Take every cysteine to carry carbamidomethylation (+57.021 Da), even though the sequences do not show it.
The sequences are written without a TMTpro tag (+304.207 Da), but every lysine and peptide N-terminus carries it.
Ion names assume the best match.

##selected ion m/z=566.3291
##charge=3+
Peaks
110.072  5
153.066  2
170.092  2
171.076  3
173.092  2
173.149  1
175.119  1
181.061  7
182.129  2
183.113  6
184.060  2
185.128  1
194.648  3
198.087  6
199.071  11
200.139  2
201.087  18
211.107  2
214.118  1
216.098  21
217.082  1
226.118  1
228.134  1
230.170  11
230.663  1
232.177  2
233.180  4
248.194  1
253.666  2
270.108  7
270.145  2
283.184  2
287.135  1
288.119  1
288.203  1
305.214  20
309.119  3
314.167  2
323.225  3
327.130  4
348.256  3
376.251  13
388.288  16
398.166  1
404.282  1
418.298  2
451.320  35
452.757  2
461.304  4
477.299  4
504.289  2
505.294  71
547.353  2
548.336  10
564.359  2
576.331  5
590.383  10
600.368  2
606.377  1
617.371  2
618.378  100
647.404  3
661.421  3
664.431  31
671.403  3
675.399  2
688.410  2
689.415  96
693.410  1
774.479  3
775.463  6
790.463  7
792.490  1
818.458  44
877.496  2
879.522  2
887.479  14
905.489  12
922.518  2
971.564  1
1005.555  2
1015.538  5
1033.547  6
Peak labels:
451.320	y1 +K
283.184	y2^2 +N
664.431	y3 +V
792.490	y4 +Q
879.522	y5 +S
376.251	b1 +A
505.294	b2 +E
618.378	b3 +I
689.415	b4 +A
818.458	b5 +E
905.489	b6 +S
1033.547	b7 +Q
547.353	y2-H2O
548.336	y2-NH3
647.404	y3-NH3
774.479	y4-H2O
775.463	y4-NH3
600.368	b3-H2O
671.403	b4-H2O
887.479	b6-H2O
1015.538	b7-H2O
348.256	a1
477.299	a2
590.383	a3
661.421	a4
790.463	a5
877.496	a6
1005.555	a7
173.092	AE-CO internal
185.128	IA internal
198.087	SQ-H2O internal
199.071	ES-H2O internal
200.139	QV-CO internal
201.087	AE internal
214.118	VN internal
216.098	SQ internal
217.082	ES internal
228.134	QV internal
270.108	AES-H2O internal
288.119	AES internal
305.214	cleaved tag
Best match: AEIAESQVNK (99%)
Error: +0.1 ppm
Matched intensity: 83%
Bonds covered: 9 of 9
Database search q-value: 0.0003
Residues the ladder does not order: none

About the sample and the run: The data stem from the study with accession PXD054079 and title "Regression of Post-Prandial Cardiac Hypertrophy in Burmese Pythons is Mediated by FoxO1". This one is from Python bivittatus. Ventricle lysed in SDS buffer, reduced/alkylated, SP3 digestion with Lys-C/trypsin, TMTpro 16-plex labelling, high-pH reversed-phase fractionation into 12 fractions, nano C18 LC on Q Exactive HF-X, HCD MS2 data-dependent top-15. Digestion was done with trypsin. The spectra were recorded on Q Exactive HF-X. Multiply charged fragments may be listed at their singly charged m/z, since the data were charge-deconvoluted.